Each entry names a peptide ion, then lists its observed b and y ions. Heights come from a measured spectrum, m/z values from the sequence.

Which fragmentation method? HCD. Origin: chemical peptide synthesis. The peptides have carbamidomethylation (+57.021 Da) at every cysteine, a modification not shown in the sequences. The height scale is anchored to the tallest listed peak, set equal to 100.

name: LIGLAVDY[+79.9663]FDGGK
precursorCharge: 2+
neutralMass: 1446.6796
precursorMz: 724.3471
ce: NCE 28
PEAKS
147.113 2 <y1>
227.175 24 <b2>
261.156 9 <y3>
284.197 46 <b3>
376.183 5 <y4>
397.281 7 <b4>
468.318 7 <b5>
490.692 6 <y8++>
523.251 7 <y5>
526.210 6 <y9++>
567.386 2 <b6>
582.752 2 <y10++>
611.263 6 <y11++>
667.805 9 <y12++>
766.281 13 <y6>
881.308 49 <y7>
980.376 68 <y8>
1051.413 77 <y9>
1164.497 9 <y10>
1221.519 100 <y11>
1334.603 1 <y12>
END

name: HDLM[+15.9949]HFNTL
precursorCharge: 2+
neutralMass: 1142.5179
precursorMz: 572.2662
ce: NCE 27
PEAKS
132.102 3 <y1>
233.150 15 <y2>
253.093 29 <b2>
325.639 16 <b5++>
347.193 8 <y3>
366.177 5 <b3>
399.174 20 <b6++>
456.195 100 <b7++>
494.261 3 <y4>
506.719 56 <b8++>
513.213 16 <b4>
631.320 8 <y5>
650.271 33 <b5>
778.355 2 <y6>
797.340 25 <b6>
891.439 9 <y7>
911.383 11 <b7>
1006.466 14 <y8>
END

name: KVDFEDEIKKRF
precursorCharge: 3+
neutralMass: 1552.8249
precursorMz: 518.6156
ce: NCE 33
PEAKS
166.086 65 <y1>
228.171 5 <b2>
289.692 8 <y4++>
322.187 14 <y2>
343.198 6 <b3>
346.234 22 <y5++>
410.756 11 <y6++>
450.282 30 <y3>
468.269 14 <y7++>
490.266 5 <b4>
532.790 16 <y8++>
578.377 35 <y4>
606.325 43 <y9++>
619.309 3 <b5>
663.838 100 <y10++>
691.461 11 <y5>
713.372 71 <y11++>
734.336 11 <b6>
820.504 6 <y6>
863.378 6 <b7>
935.531 8 <y7>
1064.573 6 <y8>
END

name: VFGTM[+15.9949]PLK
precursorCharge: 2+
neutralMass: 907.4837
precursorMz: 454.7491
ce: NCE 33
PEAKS
147.113 18 <y1>
247.144 12 <b2>
260.197 5 <y2>
304.166 1 <b3>
357.250 80 <y3>
405.213 5 <b4>
504.285 8 <y4>
605.333 8 <y5>
662.354 100 <y6>
809.423 52 <y7>
END

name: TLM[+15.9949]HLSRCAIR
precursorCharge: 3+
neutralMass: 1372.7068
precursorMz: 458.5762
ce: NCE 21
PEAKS
175.119 2 <y1>
215.139 14 <b2>
338.190 2 <y5++>
362.174 2 <b3>
381.706 8 <y6++>
428.229 3 <b7++>
438.248 10 <y7++>
499.233 2 <b4>
506.777 37 <y8++>
519.271 2 <y4>
543.763 2 <b9++>
580.295 100 <y9++>
600.305 1 <b10++>
612.317 2 <b5>
636.837 6 <y10++>
END

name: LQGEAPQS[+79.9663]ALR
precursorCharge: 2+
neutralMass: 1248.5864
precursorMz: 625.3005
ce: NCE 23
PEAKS
175.119 8 <y1>
242.150 58 <b2>
299.171 6 <b3>
411.697 2 <y7++>
428.214 16 <b4>
499.251 17 <b5>
504.729 3 <y9++>
526.238 5 <y4>
568.758 19 <y10++>
751.350 49 <y6>
822.387 36 <y7>
951.430 3 <y8>
1008.451 100 <y9>
1075.482 4 <b10>
END

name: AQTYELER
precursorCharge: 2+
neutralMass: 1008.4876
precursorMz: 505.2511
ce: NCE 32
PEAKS
175.119 19 <y1>
200.103 35 <b2>
301.151 5 <b3>
304.162 7 <y2>
355.179 2 <y5++>
417.246 18 <y3>
546.288 25 <y4>
709.352 34 <y5>
810.399 100 <y6>
END

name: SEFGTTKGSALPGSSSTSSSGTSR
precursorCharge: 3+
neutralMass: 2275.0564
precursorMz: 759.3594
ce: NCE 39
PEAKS
175.119 39 <y1>
217.082 62 <b2>
262.151 11 <y2>
363.199 6 <y3>
364.150 9 <b3>
420.220 31 <y4>
507.252 37 <y5>
594.284 64 <y6>
599.271 20 <y13++>
623.267 4 <b6>
681.316 100 <y7>
782.364 68 <y8>
808.384 9 <b8>
827.406 4 <y18++>
869.396 61 <y9>
895.416 9 <b9>
956.428 53 <y10>
957.440 26 <b21++>
966.453 22 <b10>
1043.460 41 <y11>
1079.537 11 <b11>
1100.481 66 <y12>
1197.534 81 <y13>
END